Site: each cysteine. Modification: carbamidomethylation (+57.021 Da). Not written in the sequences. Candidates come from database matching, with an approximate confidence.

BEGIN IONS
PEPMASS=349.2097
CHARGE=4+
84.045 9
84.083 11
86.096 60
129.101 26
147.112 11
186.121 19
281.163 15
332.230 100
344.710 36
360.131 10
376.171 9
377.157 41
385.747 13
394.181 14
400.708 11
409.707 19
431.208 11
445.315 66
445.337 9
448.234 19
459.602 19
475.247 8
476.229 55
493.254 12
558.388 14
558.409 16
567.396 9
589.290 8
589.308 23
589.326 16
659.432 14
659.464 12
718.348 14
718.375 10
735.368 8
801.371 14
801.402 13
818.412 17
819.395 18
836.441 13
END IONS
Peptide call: QQHVIETLIGKK
Chance of being right: 99%
Monoisotopic mass: 1392.8089 Da | Matched intensity: 73% | Bond coverage: 7 of 11 | Protein match: T-complex protein 1 subunit epsilon (CCT5, P48643) | Position in protein: 503-514 | Precursor neutral mass: 1392.810 Da | Order taken from the database: Q1-H3, I5-E6, G10-K11
Peak annotations:
mz,ion
84.05,imm E-H2O
86.10,imm L/I
129.10,y1-H2O+
147.11,y1+
332.23,y3+
344.71,precursor-H2O++++
376.17,b3-H2O+
377.16,b3-NH3+
385.75,y7-H2O++
394.18,b3+
409.71,b7-H2O++
445.32,y4+
475.25,b4-H2O+
476.23,b4-NH3+
493.25,b4+
558.39,y5+
589.31,b5-NH3+
659.43,y6+
718.35,b6-NH3+
735.37,b6+
818.41,b7-H2O+
819.40,b7-NH3+
836.44,b7+

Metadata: Material from Homo sapiens was analysed. The sample: material: induced pluripotent stem cells; strain: 32R1-P32. Protease: trypsin. These spectra were measured on TripleTOF 5600.